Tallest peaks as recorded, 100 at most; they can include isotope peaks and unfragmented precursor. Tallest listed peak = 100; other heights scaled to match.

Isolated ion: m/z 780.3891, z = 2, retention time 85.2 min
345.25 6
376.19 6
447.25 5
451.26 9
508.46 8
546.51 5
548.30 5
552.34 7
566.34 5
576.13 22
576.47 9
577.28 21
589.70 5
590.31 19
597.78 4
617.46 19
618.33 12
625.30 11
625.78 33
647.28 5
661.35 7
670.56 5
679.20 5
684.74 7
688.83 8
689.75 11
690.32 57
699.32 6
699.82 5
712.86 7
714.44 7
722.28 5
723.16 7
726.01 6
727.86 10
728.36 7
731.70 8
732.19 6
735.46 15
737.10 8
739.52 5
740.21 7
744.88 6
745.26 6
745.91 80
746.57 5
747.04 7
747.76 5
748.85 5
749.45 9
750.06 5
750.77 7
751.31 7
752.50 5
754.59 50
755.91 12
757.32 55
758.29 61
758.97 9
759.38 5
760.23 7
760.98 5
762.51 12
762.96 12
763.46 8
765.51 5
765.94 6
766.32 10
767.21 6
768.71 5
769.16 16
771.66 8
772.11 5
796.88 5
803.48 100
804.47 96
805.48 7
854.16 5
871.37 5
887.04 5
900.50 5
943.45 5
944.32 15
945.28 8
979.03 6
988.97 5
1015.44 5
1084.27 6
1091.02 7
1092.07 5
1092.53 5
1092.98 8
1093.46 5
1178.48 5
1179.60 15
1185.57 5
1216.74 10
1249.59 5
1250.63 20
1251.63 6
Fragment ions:
376.19 → b1
447.25 → a2
546.51 → b3
617.46 → b4
757.32 → y6
771.66 → precursor-H2O²⁺
803.48 → b5
900.50 → b6
943.45 → y7
1015.44 → b7
1178.48 → b8
1249.59 → b9
Candidate peptides:
1. [+304.2071]-AVAAWPDYAEY (0.90)
Modifications: a TMTpro tag on the N-terminus; Molecular formula: C68[13C]7H103N13[15N]2O21; Calculated mass: 1558.7628 Da; Error: +0.5 ppm; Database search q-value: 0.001; Protein match: AclJ (KY5_0451, A0A291Q168); Taxon: Streptomyces formicae; Neutral mass: 1558.764 Da; Order not shown by the fragments: V2-A3, E10-Y11

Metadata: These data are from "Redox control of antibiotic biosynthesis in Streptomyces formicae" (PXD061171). Sample organism: Streptomyces formicae. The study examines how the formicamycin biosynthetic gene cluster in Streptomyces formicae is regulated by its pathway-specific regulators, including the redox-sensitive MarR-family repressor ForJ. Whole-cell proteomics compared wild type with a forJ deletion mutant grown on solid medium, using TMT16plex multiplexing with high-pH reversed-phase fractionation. Sample details: material: whole-cell biomass; medium: SFM agar; time: 5 days growth. Protein digestion was performed with trypsin. MS/MS on Orbitrap Eclipse, fragmentation by CID. Fragment m/z values are accurate only to about 0.5.